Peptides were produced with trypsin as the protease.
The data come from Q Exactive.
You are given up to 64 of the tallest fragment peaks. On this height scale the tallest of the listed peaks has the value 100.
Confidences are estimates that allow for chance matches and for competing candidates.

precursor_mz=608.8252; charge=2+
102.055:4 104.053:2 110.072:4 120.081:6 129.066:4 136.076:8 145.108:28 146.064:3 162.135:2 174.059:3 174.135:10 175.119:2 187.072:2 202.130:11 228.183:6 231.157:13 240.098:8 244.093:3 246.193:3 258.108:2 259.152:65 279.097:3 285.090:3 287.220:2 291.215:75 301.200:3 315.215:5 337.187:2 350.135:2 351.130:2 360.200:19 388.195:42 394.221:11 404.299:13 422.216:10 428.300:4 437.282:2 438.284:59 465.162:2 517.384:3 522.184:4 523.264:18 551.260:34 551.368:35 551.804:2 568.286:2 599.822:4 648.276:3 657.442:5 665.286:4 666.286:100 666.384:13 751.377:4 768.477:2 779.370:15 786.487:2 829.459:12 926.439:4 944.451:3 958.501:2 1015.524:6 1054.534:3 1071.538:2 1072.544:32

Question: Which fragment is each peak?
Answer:
E immonium 102.055
F immonium 120.081
Y immonium 136.076
intact tag 145.108
a1 174.135
int(GE) 187.072
b1 202.130
a2 231.157
b2 259.152
int(YD) 279.097
y1 291.215
int(GEY) 350.135
a3 360.200
b3 388.195
y2 438.284
int(GEYD) 465.162
a4 523.264
b4 551.260
y3 551.368
precursor-H2O++ 599.822
b5-H2O 648.276
b5 666.286
a6 751.377
b6 779.370
y5 829.459
b7 926.439
y6 958.501
y7 1015.524

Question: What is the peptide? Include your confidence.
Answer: [iTRAQ4plex]-GGEYDIFK[iTRAQ4plex]
Conf.: confident, 99%

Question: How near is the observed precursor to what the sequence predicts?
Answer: We calculate m/z 608.8262, so the error is -1.7 ppm.

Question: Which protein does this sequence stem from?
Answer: Golgi-associated RAB2B interactor protein 3 (Garin3, Q5STT6), residues 42 to 49.

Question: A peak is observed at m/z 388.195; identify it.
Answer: You are looking at b3 at m/z 388.195, which corresponds to the first 3 residues (GGE), charge 1+.